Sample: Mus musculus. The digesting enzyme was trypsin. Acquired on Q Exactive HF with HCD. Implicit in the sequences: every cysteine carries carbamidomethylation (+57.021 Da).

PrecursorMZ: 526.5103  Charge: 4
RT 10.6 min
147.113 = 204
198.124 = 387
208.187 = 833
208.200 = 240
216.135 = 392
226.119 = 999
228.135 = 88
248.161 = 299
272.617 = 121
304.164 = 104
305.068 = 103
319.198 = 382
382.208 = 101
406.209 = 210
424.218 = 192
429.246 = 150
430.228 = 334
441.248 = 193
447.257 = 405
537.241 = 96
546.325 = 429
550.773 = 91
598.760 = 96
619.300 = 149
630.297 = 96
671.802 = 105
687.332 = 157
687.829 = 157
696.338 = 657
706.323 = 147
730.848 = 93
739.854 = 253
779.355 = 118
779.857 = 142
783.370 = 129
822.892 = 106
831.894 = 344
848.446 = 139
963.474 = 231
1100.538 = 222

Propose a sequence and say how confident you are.
SKPQPSSPGHHDSSQVQATK (very strong, 99%)

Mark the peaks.
226.119 int PQ | 696.338 y13++ | 546.325 y5 | 447.257 y4 | 216.135 b2 | 198.124 b2-H2O | 319.198 y3 | 831.894 y16++ | 430.228 y4-NH3 | 248.161 y2 | 739.854 y14++ | 963.474 y9 | 1100.538 y10 | 147.113 y1 | 441.248 b4 | 424.218 b4-NH3 | 687.829 y13-NH3++ | 687.332 y13-H2O++ | 429.246 y4-H2O | 619.300 y11++ | 706.323 b14-H2O++ | 779.857 b15++ 13C | 848.446 y8 | 783.370 y15++ | 779.355 b15++ | 822.892 y16-H2O++ | 304.164 b6-H2O++ | 730.848 y14-H2O++ | 550.773 y10++ | 228.135 int QV